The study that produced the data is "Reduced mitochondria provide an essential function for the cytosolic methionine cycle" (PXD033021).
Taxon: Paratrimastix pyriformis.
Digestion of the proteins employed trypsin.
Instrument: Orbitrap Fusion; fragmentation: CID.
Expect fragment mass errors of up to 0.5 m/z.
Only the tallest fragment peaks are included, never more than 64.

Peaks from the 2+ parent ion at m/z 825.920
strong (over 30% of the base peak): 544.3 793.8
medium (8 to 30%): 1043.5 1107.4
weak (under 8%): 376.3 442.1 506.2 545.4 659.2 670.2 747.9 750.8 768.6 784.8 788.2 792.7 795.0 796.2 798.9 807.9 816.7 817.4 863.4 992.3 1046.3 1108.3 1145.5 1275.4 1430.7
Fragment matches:
- y1, 376.3
- y3, 544.3
- y4, 659.2
- b5, 863.4
- b6, 992.3
- b7, 1107.4
- b9, 1275.4
- p-H2O^2+, 816.7
- y3 13C, 545.4
- b7 13C, 1108.3
Interpretation: [TMT6plex]-M[Oxidation]EVEEEDPAK[TMT6plex] (99%)
Calculated monoisotopic mass: 1649.8224 Da; Matched intensity: 35%; Backbone bonds with an ion: 4 of 9; Source protein: Mitochondrial import receptor subunit TOM34 (PAPYR_3291, A0ABQ8UN85); Species: Paratrimastix pyriformis; Observed mass: 1649.825 Da